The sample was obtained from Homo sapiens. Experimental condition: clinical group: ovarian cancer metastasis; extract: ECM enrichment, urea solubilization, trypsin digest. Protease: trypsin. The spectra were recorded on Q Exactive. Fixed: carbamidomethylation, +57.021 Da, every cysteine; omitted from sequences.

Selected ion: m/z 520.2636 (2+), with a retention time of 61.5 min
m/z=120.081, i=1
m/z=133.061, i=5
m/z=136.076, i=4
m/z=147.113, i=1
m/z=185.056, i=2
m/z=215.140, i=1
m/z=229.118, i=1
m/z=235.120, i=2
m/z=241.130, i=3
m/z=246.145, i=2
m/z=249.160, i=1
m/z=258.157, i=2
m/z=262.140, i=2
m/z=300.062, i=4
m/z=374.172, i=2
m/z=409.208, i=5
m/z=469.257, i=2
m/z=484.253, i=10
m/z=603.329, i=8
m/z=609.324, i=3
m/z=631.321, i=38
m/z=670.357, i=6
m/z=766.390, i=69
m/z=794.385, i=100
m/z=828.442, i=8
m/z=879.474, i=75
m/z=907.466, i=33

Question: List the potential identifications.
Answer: TRPEFYLN
Probability correct: 0.99
Runners-up: none

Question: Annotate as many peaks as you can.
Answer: 133.06 -> y1, 246.15 -> y2, 409.21 -> y3, 258.16 -> b2, 484.25 -> b4, 631.32 -> b5, 794.39 -> b6, 907.47 -> b7, 229.12 -> y2-NH3, 241.13 -> b2-NH3, 603.33 -> a5, 766.39 -> a6, 879.47 -> a7, 374.17 -> int. PEF, 120.08 -> imm(F), 136.08 -> imm(Y)

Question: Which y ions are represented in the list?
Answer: y1, y2 and y3.

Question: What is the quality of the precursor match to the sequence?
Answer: Theory gives m/z 520.2640; the error is then -0.8 ppm.

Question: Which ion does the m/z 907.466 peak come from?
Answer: Ion b7 is the peak at m/z 907.466: the first 7 residues (TRPEFYL), charge 1+.